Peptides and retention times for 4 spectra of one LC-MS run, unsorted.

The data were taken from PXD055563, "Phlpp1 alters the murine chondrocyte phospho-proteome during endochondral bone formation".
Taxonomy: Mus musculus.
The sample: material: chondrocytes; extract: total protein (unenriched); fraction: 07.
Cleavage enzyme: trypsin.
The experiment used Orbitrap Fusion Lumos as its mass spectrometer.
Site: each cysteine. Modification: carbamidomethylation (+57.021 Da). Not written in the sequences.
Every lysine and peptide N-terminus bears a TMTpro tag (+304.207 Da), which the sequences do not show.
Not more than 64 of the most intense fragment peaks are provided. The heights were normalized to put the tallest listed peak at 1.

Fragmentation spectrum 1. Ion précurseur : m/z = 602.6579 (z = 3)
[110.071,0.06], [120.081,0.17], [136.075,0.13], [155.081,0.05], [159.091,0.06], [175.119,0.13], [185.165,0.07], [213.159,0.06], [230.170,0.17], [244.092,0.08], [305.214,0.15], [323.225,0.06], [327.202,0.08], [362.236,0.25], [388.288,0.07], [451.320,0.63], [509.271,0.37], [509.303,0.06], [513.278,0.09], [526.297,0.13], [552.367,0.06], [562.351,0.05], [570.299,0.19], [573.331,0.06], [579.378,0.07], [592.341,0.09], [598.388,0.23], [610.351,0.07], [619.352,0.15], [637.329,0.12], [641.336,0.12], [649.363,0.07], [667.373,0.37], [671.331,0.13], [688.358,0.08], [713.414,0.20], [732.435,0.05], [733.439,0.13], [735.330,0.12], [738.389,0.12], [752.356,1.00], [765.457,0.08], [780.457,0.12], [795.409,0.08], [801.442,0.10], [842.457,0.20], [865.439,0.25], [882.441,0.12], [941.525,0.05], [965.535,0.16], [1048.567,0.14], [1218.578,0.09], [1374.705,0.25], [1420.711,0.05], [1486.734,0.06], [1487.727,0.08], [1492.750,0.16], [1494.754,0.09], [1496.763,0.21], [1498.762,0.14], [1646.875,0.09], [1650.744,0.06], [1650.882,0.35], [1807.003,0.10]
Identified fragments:
- 120.081: F immonium
- 305.214: cleaved tag
- 362.236: b1
- 451.320: y1
- 509.271: b2
- 573.331: b3-CH4SO
- 598.388: y2
- 637.329: b3
- 688.358: b4-CH4SO
- 713.414: y3
- 735.330: b4-NH3
- 752.356: b4
- 801.442: b5-CH4SO
- 842.457: y4
- 865.439: b5
- 941.525: y5
Shortlist:
1. GM[Oxidation]QDLVEDFK	near certain, 99%
tR = 83.6 min

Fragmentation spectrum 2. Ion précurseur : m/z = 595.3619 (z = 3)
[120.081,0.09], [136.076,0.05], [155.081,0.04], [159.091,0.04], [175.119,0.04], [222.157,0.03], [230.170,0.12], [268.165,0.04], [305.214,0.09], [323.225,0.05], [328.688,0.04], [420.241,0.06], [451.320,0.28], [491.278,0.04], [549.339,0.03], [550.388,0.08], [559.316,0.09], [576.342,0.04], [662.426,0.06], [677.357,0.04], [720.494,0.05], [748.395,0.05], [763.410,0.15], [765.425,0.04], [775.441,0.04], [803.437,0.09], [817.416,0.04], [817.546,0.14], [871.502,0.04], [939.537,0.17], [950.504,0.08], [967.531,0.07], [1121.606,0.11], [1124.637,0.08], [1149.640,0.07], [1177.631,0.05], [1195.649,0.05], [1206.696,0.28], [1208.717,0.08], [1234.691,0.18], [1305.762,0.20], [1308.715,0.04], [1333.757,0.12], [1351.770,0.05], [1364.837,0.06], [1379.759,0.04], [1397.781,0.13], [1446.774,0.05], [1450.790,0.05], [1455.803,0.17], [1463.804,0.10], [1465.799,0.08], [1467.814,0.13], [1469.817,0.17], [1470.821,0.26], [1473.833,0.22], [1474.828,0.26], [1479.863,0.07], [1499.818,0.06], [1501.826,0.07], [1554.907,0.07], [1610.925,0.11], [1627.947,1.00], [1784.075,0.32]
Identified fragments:
- 120.081: F immonium
- 268.165: PGL internal
- 305.214: cleaved tag
- 328.688: b3-NH3²⁺
- 420.241: b1
- 451.320: y1
- 550.388: y2
- 559.316: b2-NH3
- 576.342: b2
- 720.494: y4
- 803.437: b4-NH3
- 817.546: y5
- 939.537: a5
- 950.504: b5-NH3
- 967.531: b5
- 1121.606: b7
- 1206.696: a8
- 1234.691: b8
- 1305.762: a9
- 1333.757: b9
- 1364.837: y9
- 1784.075: p
Shortlist:
1. DRPFFPGLVK	near certain, 99%
tR = 91.6 min

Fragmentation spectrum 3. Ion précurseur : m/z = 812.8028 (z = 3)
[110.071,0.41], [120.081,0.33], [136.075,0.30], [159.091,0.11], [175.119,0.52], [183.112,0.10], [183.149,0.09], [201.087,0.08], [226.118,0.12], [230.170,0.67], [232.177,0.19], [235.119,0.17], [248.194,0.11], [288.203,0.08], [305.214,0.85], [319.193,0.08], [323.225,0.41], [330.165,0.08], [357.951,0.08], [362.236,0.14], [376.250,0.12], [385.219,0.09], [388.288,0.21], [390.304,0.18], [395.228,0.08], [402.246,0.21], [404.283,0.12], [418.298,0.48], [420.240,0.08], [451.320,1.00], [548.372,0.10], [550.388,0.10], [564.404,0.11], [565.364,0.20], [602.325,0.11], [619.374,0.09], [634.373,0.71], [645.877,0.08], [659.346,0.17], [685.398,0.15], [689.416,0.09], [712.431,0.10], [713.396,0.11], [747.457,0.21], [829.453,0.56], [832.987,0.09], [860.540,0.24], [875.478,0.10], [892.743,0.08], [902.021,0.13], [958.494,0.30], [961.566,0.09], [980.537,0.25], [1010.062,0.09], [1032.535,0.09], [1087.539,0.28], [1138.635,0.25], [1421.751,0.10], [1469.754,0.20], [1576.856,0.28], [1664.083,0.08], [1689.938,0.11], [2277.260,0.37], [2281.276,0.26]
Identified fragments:
- 175.119: y1
- 288.203: y2
- 305.214: cleaved tag
- 330.165: TDI internal
- 385.219: y3-NH3
- 390.304: a1
- 402.246: y3
- 418.298: b1
- 602.325: y5
- 619.374: GKE internal
- 634.373: b3
- 659.346: y6
- 747.457: b4
- 829.453: y8
- 832.987: b10²⁺
- 860.540: b5
- 902.021: y14²⁺
- 958.494: y9
- 1010.062: y16²⁺
- 1087.539: y10
- 1576.856: y12
- 1689.938: y13
Shortlist:
1. ITDIIGKEEGLGAENLR	near certain, 99%
tR = 98.0 min

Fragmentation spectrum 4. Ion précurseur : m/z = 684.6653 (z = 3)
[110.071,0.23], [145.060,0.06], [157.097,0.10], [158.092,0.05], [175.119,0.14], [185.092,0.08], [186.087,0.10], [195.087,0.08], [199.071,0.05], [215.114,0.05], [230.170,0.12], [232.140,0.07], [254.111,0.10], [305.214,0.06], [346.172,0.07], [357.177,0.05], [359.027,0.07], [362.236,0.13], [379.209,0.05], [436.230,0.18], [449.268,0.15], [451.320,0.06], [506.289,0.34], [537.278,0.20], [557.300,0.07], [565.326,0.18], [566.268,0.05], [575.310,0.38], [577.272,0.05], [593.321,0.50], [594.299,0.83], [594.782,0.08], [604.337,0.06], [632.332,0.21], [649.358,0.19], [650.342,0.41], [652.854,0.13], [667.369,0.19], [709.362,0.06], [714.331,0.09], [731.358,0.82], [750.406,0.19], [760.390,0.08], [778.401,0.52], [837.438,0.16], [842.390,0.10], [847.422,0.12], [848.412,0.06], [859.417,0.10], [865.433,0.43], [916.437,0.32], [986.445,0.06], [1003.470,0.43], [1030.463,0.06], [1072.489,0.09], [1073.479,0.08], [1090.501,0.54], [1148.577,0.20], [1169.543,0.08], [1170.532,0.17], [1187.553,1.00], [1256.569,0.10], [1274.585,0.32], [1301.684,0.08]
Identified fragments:
- 110.071: H immonium
- 145.060: SG internal
- 157.097: SP-CO internal
- 158.092: y1-NH3
- 175.119: y1
- 185.092: SP internal
- 186.087: GQ internal
- 195.087: HG internal
- 215.114: y2-NH3
- 232.140: y2
- 305.214: cleaved tag
- 357.177: y7-H2O²⁺
- 362.236: b1
- 379.209: y3
- 436.230: y4
- 449.268: b2
- 506.289: b3
- 537.278: y5
- 565.326: a4
- 575.310: b4-H2O
- 577.272: y6-NH3
- 593.321: b4
- 594.299: y6
- 632.332: b5-H2O
- 650.342: b5
- 714.331: y7-NH3
- 731.358: y7
- 750.406: a6
- 760.390: b6-H2O
- 778.401: b6
- 837.438: a7
- 842.390: y8-NH3
- 847.422: b7-H2O
- 848.412: b7-NH3
- 859.417: y8
- 865.433: b7
- 916.437: y9
- 986.445: y10-NH3
- 1003.470: y10
- 1072.489: y11-H2O
- 1073.479: y11-NH3
- 1090.501: y11
- 1169.543: y12-H2O
- 1170.532: y12-NH3
- 1187.553: y12
- 1256.569: y13-H2O
- 1274.585: y13
Shortlist:
1. GSGSGQSPSSGQHGTGFGR	near certain, 99%
tR = 27.2 min